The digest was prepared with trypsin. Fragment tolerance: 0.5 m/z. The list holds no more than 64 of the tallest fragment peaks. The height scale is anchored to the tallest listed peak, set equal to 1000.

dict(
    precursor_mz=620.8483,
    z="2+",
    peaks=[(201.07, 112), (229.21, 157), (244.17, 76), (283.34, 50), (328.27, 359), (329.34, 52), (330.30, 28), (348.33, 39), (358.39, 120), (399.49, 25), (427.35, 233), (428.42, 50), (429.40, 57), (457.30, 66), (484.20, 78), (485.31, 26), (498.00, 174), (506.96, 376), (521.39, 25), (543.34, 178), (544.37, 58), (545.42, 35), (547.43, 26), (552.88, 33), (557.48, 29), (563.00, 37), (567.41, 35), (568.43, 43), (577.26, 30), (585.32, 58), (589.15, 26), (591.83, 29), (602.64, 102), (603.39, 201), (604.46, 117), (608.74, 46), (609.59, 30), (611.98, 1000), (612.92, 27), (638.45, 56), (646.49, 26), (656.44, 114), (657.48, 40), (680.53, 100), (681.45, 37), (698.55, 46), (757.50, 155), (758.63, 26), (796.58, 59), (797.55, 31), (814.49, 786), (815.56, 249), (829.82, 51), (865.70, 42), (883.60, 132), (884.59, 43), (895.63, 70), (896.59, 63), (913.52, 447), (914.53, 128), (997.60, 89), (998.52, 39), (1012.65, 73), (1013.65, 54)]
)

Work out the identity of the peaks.
a2 at 201.07; b2 at 229.21; y2 at 244.17; b3 at 328.27; y3 at 358.39; b4 at 427.35; b4 13C at 428.42; y4 at 429.40; y9^2 at 457.30; y10-H2O^2 at 498.00; y10^2 at 506.96; y5 at 543.34; y5 13C at 544.37; b6-H2O at 567.41; b6 at 585.32; precursor-H2O^2 at 611.98; y6-H2O at 638.45; y6 at 656.44; y6 13C at 657.48; b7-H2O at 680.53; b7-H2O 13C at 681.45; b7 at 698.55; y7 at 757.50; y7 13C at 758.63; y8-H2O at 796.58; y8 at 814.49; y8 13C at 815.56; b9 at 883.60; b9 13C at 884.59; y9-H2O at 895.63; y9 at 913.52; y9 13C at 914.53; b10 at 997.60; b10 13C at 998.52; y10 at 1012.65; y10 13C at 1013.65

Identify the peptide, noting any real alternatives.
DIVVGTINANPK [near certain, 99%]